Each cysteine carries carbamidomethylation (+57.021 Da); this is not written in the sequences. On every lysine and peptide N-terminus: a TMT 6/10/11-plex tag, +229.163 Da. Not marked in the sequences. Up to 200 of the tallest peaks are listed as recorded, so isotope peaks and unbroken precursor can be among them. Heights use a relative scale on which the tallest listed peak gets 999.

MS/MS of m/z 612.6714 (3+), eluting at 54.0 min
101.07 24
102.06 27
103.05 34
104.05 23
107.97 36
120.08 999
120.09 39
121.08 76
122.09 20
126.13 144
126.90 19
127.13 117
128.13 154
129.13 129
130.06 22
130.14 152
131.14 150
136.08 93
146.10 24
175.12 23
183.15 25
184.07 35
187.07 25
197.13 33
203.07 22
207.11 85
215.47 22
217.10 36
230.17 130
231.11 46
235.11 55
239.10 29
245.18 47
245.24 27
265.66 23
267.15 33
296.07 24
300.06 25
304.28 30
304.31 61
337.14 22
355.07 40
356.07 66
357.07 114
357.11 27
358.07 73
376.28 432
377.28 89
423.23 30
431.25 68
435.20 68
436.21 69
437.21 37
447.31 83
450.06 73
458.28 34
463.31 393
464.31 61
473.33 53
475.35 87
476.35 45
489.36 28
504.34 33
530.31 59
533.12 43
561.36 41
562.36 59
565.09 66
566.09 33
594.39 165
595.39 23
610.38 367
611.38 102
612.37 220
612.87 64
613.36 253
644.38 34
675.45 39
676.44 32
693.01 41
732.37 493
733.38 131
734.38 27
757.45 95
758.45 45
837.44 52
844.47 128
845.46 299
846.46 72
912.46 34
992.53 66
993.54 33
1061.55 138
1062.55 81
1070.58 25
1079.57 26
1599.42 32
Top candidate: SNVSDLFSFFSK, 0.99
Theoretical neutral mass: 1834.9871 Da; Share of listed intensity explained: 62%; Bonds covered: 9 of 11; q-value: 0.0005; Observed mass: 1834.992 Da
Assignments:
ion	m/z
imm(F)	120.08
imm(F) 13C	121.08
imm(F) 13C2	122.09
reporter	126.13
reporter	127.13
reporter	128.13
reporter	129.13
reporter	130.14
reporter	131.14
internal SD	203.07
internal FS-CO	207.11
internal FS-H2O	217.10
whole tag	230.17
internal FS	235.11
y1	376.28
y1 13C	377.28
b2	431.25
y2	463.31
y2 13C	464.31
b3	530.31
y3	610.38
y3 13C	611.38
b5	732.37
b5 13C	733.38
b5 13C2	734.38
y4	757.45
y4 13C	758.45
b6	845.46
b6 13C	846.46
b7	992.53
b7 13C	993.54
b8-H2O	1061.55
b8-H2O 13C	1062.55

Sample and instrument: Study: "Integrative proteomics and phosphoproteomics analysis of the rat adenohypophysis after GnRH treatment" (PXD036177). Sample species: Rattus norvegicus. The sample: material: adenohypophysis; multiplexed conditions: negative control and GnRH (gonadorelin) treated. The protease here was trypsin. How were the spectra acquired? On Q Exactive HF, using HCD.